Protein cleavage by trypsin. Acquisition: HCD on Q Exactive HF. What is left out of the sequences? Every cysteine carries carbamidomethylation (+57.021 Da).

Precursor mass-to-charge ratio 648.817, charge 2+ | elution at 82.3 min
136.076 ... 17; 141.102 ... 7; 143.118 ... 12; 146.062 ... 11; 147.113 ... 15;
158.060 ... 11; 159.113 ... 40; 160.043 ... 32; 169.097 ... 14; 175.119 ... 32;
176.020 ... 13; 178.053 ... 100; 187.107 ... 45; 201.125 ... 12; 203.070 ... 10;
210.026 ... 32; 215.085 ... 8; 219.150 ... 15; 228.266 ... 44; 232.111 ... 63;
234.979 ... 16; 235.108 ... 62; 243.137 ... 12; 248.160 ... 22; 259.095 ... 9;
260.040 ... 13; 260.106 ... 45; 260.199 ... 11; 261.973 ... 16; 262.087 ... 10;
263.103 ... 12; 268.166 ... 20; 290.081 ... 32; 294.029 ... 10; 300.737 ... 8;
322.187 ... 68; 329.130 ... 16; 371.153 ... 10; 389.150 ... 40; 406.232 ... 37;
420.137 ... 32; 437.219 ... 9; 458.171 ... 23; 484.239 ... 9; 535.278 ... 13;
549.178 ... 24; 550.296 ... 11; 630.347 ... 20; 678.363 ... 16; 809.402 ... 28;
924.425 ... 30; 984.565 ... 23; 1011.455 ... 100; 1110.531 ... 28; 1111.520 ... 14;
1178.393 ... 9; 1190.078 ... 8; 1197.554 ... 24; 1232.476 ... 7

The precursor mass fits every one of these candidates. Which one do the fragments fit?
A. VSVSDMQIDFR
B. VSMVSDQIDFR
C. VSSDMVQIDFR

Answer: A
How many b and y ions does each candidate match? 11 for A, 8 for B and 8 for C.

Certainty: confident
Fragment ions:
175.119,y1
322.187,y2
437.219,y3
550.296,y4
678.363,y5
809.402,y6
924.425,y7
1011.455,y8
1110.531,y9
1197.554,y10
187.107,b2
169.097,b2-H2O
268.166,b3-H2O
159.113,a2